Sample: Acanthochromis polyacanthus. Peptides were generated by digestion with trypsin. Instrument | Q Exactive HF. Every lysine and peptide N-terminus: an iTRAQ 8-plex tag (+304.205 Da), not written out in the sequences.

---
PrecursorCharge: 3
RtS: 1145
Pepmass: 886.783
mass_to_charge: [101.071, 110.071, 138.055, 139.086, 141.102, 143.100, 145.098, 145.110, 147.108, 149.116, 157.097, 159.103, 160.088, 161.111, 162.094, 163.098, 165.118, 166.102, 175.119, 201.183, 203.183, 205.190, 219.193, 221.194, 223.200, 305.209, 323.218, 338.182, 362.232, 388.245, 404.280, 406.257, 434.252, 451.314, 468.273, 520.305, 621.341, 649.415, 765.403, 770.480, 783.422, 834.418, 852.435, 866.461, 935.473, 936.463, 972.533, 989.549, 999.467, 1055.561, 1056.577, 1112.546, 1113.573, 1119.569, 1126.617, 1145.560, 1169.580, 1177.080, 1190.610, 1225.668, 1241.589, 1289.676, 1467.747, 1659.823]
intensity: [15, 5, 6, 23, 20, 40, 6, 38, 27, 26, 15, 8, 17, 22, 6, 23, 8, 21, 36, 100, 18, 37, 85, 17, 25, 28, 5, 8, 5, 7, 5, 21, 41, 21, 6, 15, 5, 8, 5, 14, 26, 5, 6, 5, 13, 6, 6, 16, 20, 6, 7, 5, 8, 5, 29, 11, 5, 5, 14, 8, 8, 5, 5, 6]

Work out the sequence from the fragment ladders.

The 3+ precursor at m/z 886.783 corresponds to a neutral mass of 2657.327 Da.

y ladder, read from the C-terminal end, beginning with water plus a proton (19.018):
y1 175.119: +156.101 = R
y2 338.182: +163.063 = Y
y3 770.480: +432.298 = K(+304.21)
y5 972.533: +202.053 = perhaps D + S (order unknown)
y6 1119.569: +147.036 = M(+15.99)
y7 1190.610: +71.041 = A
y8 1289.676: +99.066 = V
Last y ion to MH+: 1368.66 = a stretch of undetermined residues

Beginning at a proton (1.007), read the b ions from the N-terminus:
b1 406.257: +405.250 = T with the terminal +304.21
b2 520.305: +114.048 = N
b3 621.341: +101.036 = T
b5 765.403: +144.062 = perhaps G + S (order unknown)
b6 852.435: +87.032 = S
b7 999.467: +147.032 = M(+15.99)
b8 1112.546: +113.079 = L/I
b9 1241.589: +129.043 = E

Joining the ladders at b 1241.589 and y 1289.676: 128.08 = Q

Combined: TNT<gap 144.062>SM[Oxidation]LEQVAM[Oxidation]<gap 202.053>KYR. These steps give only the mass of each gap. Mass does not tell L from I, so L stands for either.

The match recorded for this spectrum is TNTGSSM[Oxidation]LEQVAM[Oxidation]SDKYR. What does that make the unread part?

GS weighs 144.053, for the gap of 144.062.
SD weighs 202.059, for the gap of 202.053.
Calculated mass 2657.325 Da; observed 2657.327 Da.

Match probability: 99%
Explained peaks: y1 175.119 | y2 338.182 | y3 770.480 | y5 972.533 | y6 1119.569 | y7 1190.610 | y8 1289.676 | b1 406.257 | b2 520.305 | b3 621.341 | b5 765.403 | b6 852.435 | b7 999.467 | b8 1112.546 | b9 1241.589 | y4-H2O++ 434.252 | y7-CH4SO 1126.617 | b6-H2O 834.418 | b7-CH4SO 935.473 | immonium Q 101.071 | cleaved tag 305.209